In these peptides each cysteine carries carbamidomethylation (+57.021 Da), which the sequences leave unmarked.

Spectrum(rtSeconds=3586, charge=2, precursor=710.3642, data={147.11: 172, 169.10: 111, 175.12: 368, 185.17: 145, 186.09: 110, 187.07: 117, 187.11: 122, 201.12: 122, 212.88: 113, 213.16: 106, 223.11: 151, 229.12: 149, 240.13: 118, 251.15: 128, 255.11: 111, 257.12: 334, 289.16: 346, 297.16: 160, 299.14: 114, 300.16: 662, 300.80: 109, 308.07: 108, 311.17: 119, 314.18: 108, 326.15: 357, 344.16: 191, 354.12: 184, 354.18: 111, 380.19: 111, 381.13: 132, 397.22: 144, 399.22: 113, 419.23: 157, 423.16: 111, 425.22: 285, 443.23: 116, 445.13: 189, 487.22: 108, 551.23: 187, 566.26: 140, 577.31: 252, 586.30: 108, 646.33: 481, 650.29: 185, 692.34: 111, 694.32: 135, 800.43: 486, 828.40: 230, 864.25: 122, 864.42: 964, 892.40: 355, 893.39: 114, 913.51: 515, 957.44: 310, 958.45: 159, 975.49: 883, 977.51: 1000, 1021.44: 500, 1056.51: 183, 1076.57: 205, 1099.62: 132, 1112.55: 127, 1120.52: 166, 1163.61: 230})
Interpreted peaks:
147.11: y1
257.12: b3
326.15: b4-H2O
344.16: b4
419.23: y4
425.22: b5-H2O
443.23: b5
566.26: y5
646.33: y12 2+
694.32: y6
800.43: y8-CH4SO
864.42: y8
913.51: y9-CH4SO
977.51: y9
1076.57: y10
1163.61: y11
Proposed sequence: AGQSVIGLQM[+15.9949]GTNK
Confidence in the match: 99%
Elemental formula: C58H102N18O21S; Theoretical neutral mass: 1418.7188 Da; Cleavages seen: 9 of 13; Neutral mass: 1418.714 Da
Likely co-fragmented peptide: ADIVENQVM[+15.9949]DNR/2 at m/z 710.33, with y1 175.12, b2 187.07, y2 289.16, b3 300.16, b4 399.22, y4 551.23, y5 650.29, y8 1021.44

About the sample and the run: This one is from Rattus norvegicus. Recorded for this sample: strain: Sprague-Dawley; material: liver; treatment: disulfiram; dose: 100 mg/kg body weight; medium: standard diet; time: 12 weeks. Enzyme used for proteolysis: trypsin. Tandem mass spectra were obtained on Q Exactive by means of HCD fragmentation.